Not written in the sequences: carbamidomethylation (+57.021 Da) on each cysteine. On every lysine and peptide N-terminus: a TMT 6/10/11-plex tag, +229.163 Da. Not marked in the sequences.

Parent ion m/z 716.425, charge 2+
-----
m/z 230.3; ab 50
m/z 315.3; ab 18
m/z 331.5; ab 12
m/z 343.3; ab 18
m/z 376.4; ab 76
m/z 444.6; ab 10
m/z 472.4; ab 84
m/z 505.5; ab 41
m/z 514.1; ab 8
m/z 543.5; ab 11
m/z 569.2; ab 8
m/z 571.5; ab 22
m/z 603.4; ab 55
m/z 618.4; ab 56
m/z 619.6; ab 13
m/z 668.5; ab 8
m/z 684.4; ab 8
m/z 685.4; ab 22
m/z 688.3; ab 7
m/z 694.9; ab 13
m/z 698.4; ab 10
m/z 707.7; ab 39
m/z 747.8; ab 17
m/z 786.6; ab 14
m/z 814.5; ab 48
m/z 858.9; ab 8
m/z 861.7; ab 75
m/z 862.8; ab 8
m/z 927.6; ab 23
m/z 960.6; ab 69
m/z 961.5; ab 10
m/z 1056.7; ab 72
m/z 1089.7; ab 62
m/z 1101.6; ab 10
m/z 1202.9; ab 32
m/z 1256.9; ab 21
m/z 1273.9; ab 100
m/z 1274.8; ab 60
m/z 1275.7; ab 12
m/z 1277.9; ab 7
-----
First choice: LEVNELEK
Confidence: 99%
Alternatives: none
PTMs: only the fixed ones
Bond coverage: 7 of 7
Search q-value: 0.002
Observed mass: 1430.835 Da
Termini: one end was not made by the enzyme
Matched peaks:
| m/z | ion |
|---|---|
| 315.3 | a1 |
| 343.3 | b1 |
| 376.4 | y1 |
| 472.4 | b2 |
| 505.5 | y2 |
| 543.5 | a3 |
| 571.5 | b3 |
| 618.4 | y3 |
| 619.6 | y3 13C |
| 668.5 | b4-NH3 |
| 685.4 | b4 |
| 707.7 | prec-H2O(2+) |
| 786.6 | a5 |
| 814.5 | b5 |
| 861.7 | y5 |
| 862.8 | y5 13C |
| 927.6 | b6 |
| 960.6 | y6 |
| 961.5 | y6 13C |
| 1056.7 | b7 |
| 1089.7 | y7 |

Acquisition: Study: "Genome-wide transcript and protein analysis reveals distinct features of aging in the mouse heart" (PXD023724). The biological material was derived from Mus musculus. The sample: strain: Diversity Outbred; material: heart; mixed in run: 10 mice of ages 6, 12 and 18 months, both sexes. Proteins were cut into peptides with trypsin. The peptide ions were fragmented by CID; the mass spectrometer was Orbitrap Fusion. Fragments were measured at unit resolution, so match them within 0.5 m/z.